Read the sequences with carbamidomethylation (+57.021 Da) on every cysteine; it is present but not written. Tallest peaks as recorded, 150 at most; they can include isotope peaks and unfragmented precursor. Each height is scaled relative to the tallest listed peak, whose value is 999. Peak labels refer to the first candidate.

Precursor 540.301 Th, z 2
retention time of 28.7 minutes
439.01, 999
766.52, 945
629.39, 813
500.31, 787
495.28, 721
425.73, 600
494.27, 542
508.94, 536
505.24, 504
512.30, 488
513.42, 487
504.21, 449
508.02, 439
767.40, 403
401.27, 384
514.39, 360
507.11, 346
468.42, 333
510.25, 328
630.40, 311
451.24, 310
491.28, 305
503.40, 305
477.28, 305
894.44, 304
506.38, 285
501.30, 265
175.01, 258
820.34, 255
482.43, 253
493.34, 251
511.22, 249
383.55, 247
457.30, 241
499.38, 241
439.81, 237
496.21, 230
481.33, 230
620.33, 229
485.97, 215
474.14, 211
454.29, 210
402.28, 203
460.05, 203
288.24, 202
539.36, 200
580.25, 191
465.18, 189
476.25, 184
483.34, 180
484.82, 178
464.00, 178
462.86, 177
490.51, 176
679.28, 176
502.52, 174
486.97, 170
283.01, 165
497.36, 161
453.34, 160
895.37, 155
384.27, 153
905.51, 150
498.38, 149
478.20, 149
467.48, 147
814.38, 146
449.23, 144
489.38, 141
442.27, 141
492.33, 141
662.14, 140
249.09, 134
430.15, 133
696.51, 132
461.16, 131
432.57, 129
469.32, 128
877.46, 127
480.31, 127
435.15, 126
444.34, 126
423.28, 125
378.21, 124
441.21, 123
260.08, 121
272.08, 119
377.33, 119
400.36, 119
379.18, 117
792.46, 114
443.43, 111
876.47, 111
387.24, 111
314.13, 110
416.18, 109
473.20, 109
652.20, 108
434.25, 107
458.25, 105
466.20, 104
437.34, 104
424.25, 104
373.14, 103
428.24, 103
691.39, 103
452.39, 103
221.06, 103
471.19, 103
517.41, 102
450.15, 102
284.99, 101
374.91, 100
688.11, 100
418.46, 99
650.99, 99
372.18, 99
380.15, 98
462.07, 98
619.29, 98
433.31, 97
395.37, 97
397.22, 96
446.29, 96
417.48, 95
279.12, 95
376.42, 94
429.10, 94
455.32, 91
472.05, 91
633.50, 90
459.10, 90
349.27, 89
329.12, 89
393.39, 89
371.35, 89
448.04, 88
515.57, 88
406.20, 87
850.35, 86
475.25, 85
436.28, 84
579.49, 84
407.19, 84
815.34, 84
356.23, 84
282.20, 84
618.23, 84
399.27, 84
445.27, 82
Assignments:
y2 288.24
b3 314.13
y3 401.27
b4 451.24
b4 isotope 452.39
y4 500.31
y4 isotope 501.30
b5 580.25
y5 629.39
y5 isotope 630.40
b6 679.28
y6 766.52
y6 isotope 767.40
b7 792.46
y7 894.44
y7 isotope 895.37
b8 905.51
Peptide call: GQQHEVLLR
Assignment confidence: very strong
Also possible: none
Chemical formula: C46H78N16O14 | Calculated monoisotopic mass: 1078.5883 Da | Bonds covered: 7 of 8 | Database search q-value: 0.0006 | Source protein: Uncharacterized protein (TCDM_02181, V5BWK1) | Residues: 91-99 | Taxon: Trypanosoma cruzi | Precursor neutral mass: 1078.587 Da

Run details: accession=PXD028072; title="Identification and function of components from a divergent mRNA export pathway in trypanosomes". This one is from Trypanosoma cruzi Dm28c. Experimental condition: strain: Dm28c; genotype: wild type. The proteins were cleaved with trypsin. The instrument used was LTQ Orbitrap XL ETD. Fragment masses are of low resolution, good to about 0.5 m/z.